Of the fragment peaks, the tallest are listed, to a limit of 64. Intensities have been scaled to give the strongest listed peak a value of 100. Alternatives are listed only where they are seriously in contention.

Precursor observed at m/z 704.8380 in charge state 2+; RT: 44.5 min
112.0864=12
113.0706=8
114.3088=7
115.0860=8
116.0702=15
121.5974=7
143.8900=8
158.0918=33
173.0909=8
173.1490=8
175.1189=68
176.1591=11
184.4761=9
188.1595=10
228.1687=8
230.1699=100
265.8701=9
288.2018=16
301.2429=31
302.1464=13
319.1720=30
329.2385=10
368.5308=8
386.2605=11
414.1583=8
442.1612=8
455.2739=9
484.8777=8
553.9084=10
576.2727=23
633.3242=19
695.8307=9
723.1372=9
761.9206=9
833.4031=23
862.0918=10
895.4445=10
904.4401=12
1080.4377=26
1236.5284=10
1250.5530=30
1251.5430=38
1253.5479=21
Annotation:
  112.0864 immonium R-NH3
  158.0918 y1-NH3
  175.1189 y1
  230.1699 tag ion
  301.2429 a1
  302.1464 y3-NH3
  319.1720 y3
  329.2385 b1
  386.2605 b2
  576.2727 y6
  633.3242 b4
  695.8307 prec-H2O 2+
  833.4031 b6
  904.4401 b7
  1080.4377 y11
Candidates, best first:
  [+229.1629]-VGSC[+57.0215]AEAGEGSR (high, 99%)
Modified residues: a TMT 6/10/11-plex tag on the N-terminus and carbamidomethylation on C4
Molecular formula: C52[13C]4H94N17[15N]O22S
Error: -0.1 ppm
Backbone bonds with an ion: 7 of 11
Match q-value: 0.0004
Protein: Protein FAM193B (FAM193B, Q96PV7)
Position in protein: 763-774
Neutral mass: 1407.661 Da
Residues the ladder does not order: S3-C4, A5-E6, G8-E9, G10-S11

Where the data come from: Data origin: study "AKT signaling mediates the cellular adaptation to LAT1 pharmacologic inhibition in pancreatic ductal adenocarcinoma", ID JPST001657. Species: Homo sapiens. Protease for the digest: trypsin. What were the spectra measured on? Q Exactive.